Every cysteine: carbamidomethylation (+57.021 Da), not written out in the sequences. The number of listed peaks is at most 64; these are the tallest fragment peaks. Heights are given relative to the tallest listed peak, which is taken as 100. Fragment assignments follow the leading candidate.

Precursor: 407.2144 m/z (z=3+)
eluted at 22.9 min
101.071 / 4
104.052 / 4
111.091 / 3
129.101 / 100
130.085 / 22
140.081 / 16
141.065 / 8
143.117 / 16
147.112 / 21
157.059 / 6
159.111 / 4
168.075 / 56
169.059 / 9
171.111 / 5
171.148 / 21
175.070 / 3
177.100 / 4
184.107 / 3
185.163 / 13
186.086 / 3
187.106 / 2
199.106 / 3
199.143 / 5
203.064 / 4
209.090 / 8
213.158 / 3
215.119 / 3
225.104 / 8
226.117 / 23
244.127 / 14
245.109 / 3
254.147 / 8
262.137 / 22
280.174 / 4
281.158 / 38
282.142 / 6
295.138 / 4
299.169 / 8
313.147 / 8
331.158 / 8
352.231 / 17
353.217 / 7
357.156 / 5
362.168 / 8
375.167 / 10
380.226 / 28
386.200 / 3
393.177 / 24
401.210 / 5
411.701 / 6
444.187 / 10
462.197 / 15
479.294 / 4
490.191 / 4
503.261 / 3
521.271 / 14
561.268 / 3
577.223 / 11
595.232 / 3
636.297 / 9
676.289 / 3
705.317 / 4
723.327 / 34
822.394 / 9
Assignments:
* 147.112 = y1 +K
* 262.137 = y2 +D
* 393.177 = y3 +M
* 521.271 = y4 +K
* 636.297 = y5 +D
* 723.327 = y6 +S
* 362.168 = y6^2
* 822.394 = y7 +V
* 411.701 = y7^2
* 186.086 = b2 +QG
* 299.169 = b3 +L
* 129.101 = y1-H2O
* 130.085 = y1-NH3
* 244.127 = y2-H2O
* 245.109 = y2-NH3
* 375.167 = y3-H2O
* 503.261 = y4-H2O
* 705.317 = y6-H2O
* 168.075 = b2-H2O
* 169.059 = b2-NH3
* 281.158 = b3-H2O
* 282.142 = b3-NH3
* 380.226 = b4-H2O
* 479.294 = b5-H2O
* 101.071 = a1
* 401.210 = prec-H2O^3
* 143.117 = internal-GL-CO
* 159.111 = internal-VS-CO
* 171.111 = internal-GL
* 171.148 = internal-VV-CO
* 175.070 = internal-SD-CO
* 185.163 = internal-LV-CO
* 187.106 = internal-VS
* 199.143 = internal-VV
* 203.064 = internal-SD
* 213.158 = internal-LV
* 313.147 = internal-SDK-H2O
* 331.158 = internal-SDK
* 462.197 = internal-SDKM
* 490.191 = internal-DKMD
* 104.052 = imm M
Candidate peptides:
#1 QGLVVSDKMDK (99%)
Mods: none
Elemental formula: C51H90N14O18S
Precursor error: -5.3 ppm
Matched intensity: 78%
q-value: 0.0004
Species: Streptomyces coelicolor
Order not shown by the fragments: Q1-G2

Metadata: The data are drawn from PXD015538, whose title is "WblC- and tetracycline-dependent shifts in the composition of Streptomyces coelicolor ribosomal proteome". The origin of the sample is Streptomyces coelicolor A3(2). Digestion: trypsin. Fragmentation: HCD; instrument: Q Exactive.